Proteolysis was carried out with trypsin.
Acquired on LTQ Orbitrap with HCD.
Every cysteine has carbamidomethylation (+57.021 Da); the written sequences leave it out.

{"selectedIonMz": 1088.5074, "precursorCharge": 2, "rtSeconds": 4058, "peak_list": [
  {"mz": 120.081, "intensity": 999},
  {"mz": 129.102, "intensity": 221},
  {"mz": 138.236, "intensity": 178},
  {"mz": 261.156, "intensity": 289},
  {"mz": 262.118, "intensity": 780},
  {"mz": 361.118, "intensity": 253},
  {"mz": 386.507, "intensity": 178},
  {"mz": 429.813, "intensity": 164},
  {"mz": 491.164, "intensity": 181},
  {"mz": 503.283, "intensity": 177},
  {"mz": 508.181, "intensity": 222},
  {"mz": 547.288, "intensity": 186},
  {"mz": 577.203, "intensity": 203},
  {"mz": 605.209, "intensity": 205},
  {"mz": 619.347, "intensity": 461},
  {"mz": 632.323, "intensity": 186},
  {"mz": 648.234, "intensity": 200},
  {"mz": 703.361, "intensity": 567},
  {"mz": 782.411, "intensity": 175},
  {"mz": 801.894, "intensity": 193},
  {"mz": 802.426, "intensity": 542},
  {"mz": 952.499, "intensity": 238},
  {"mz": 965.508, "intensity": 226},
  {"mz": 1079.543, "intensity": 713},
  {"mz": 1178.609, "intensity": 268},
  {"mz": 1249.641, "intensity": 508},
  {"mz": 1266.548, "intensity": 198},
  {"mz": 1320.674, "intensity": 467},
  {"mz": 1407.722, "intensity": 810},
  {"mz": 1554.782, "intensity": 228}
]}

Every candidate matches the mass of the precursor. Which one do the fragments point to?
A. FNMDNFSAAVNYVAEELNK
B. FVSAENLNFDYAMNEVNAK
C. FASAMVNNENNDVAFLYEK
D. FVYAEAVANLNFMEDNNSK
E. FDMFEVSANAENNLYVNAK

A, namely FNMDNFSAAVNYVAEELNK.

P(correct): 99%
Fragment assignments:
F immonium: 120.081
y1-H2O: 129.102
y2: 261.156
b2: 262.118
internal-NMD: 361.118
b4-NH3: 491.164
y4: 503.283
b4: 508.181
b5-NH3: 605.209
y5: 632.323
y6: 703.361
y7: 802.426
y8: 965.508
y9: 1079.543
y10: 1178.609
y11: 1249.641
y12: 1320.674
y13: 1407.722
y14: 1554.782